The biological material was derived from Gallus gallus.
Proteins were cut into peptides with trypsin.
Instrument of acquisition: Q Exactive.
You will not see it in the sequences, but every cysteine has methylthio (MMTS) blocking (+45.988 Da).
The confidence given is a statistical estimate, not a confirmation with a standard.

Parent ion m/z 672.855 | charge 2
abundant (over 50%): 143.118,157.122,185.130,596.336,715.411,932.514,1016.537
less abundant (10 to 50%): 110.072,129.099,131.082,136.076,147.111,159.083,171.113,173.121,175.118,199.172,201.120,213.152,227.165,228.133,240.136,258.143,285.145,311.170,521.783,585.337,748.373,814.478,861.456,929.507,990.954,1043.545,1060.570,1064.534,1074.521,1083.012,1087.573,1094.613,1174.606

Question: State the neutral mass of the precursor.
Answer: First m/z − 1.00728, then × 2: 1343.695 Da.

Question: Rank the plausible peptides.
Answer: GLSASDVGQEILR
Probability correct: 90%

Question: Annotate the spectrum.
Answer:
143.118 a2
171.113 b2
175.118 y1
240.136 b3-H2O
258.143 b3
311.170 b4-H2O
715.411 y6
814.478 y7
929.507 y8
1016.537 y9
1087.573 y10
1174.606 y11

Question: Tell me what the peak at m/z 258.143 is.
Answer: The ion at m/z 258.143 is b3, corresponding to the first 3 residues (GLS), charge 1+.

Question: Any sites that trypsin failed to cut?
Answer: No, none.

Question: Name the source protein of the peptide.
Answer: Methyl-CpG binding domain protein 2 (MBD2, A0A8V0YGD8), residues 146 to 158; number of other genes with the same peptide: 1.

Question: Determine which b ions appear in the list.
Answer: b2 and b3.